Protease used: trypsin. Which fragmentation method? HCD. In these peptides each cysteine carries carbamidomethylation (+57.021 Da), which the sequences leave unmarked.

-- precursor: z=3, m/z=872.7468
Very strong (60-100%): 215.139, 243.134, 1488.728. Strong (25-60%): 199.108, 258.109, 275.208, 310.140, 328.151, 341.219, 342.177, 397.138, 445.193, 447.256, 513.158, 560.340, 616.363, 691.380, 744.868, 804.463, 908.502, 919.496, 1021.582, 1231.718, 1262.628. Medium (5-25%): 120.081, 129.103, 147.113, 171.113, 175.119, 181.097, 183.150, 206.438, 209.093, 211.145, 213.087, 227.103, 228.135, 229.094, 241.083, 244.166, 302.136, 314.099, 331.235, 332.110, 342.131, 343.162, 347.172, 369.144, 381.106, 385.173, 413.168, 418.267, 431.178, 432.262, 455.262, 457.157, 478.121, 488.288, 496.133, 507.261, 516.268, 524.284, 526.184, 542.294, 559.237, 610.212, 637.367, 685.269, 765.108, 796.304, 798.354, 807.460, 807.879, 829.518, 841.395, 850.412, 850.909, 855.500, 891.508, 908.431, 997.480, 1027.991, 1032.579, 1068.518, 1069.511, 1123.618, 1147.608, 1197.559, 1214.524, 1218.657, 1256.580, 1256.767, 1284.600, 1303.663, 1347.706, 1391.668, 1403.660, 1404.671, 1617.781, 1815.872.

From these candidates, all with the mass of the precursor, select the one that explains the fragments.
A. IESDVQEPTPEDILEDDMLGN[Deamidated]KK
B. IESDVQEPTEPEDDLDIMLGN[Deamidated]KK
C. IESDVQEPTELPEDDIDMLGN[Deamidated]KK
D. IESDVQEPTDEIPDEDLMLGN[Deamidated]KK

B
In terms of matched b and y ions, the counts are 11 for A, 18 for B, 13 for C and 12 for D.

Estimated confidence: very strong, 99%
Fragment ions: 129.103 (y1-H2O); 147.113 (y1); 215.139 (a2); 243.134 (b2); 275.208 (y2); 302.136 (internal-SDV); 310.140 (internal-EPT-H2O); 314.099 (internal-ESD-H2O); 328.151 (internal-EPT); 332.110 (internal-ESD); 342.131 (internal-PED); 343.162 (internal-DVQ); 431.178 (internal-ESDV); 445.193 (b4); 447.256 (y4); 457.157 (internal-PEDD); 560.340 (y5); 685.269 (internal-PEDDLD); 691.380 (y6); 744.868 (y13(2+)); 804.463 (y7); 850.909 (y15-H2O(2+)); 908.431 (y16(2+)); 919.496 (y8); 1027.991 (y18-H2O(2+)); 1032.579 (y9); 1147.608 (y10); 1262.628 (y11); 1391.668 (y12); 1488.728 (y13); 1617.781 (y14); 1815.872 (y16)